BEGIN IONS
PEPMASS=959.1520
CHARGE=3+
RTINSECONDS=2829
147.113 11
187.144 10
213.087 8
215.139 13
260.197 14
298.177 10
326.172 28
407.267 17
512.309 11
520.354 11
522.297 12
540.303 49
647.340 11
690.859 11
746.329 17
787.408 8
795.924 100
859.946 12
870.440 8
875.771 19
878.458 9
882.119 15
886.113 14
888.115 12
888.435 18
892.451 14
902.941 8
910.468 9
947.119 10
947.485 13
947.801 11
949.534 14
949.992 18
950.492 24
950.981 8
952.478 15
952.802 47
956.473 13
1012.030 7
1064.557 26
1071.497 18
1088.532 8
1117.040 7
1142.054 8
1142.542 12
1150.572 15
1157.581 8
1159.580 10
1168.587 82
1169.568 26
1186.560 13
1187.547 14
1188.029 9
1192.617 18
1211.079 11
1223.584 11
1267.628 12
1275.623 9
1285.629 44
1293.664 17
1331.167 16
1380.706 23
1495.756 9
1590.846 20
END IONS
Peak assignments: y1 +K at 147.113, y2 +L at 260.197, y3 +F at 407.267, y4 +L at 520.354, y8 at 949.534, y9 +D at 1064.557, y10 +Q at 1192.617, y11 +T at 1293.664, y11²⁺ at 647.340, y12 +S at 1380.706, y12²⁺ at 690.859, y14 +PL at 1590.846, y14²⁺ at 795.924, y15²⁺ +Q at 859.946, y16²⁺ +T at 910.468, y22²⁺ at 1168.587, y25²⁺ +PDI at 1331.167, b2 +TL at 215.139, b5 +PDI at 540.303, b12 at 1157.581, b13 +Q at 1285.629, b15 +PL at 1495.756, y14-NH3²⁺ at 787.408, y17-NH3²⁺ at 952.478, y22-H2O²⁺ at 1159.580, b5-H2O at 522.297, b13-H2O at 1267.628, a2 at 187.144, a5 at 512.309, internal PD at 213.087, internal IPS at 298.177, internal LPD at 326.172
Proposed peptides: {"TLPDIPSSGSTTQPLSTQDNSEVLFLK": "90%"}
PTMs: none | Molecular formula: C125H203N31O46 | Calculated monoisotopic mass: 2874.4498 Da | Precursor error: -5.4 ppm | Intensity explained: 60% | Cleavages seen: 14 of 26 | Observed mass: 2874.434 Da

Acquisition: Recorded for this sample: run type: standard. Frag. method: HCD. Origin: chemical peptide synthesis.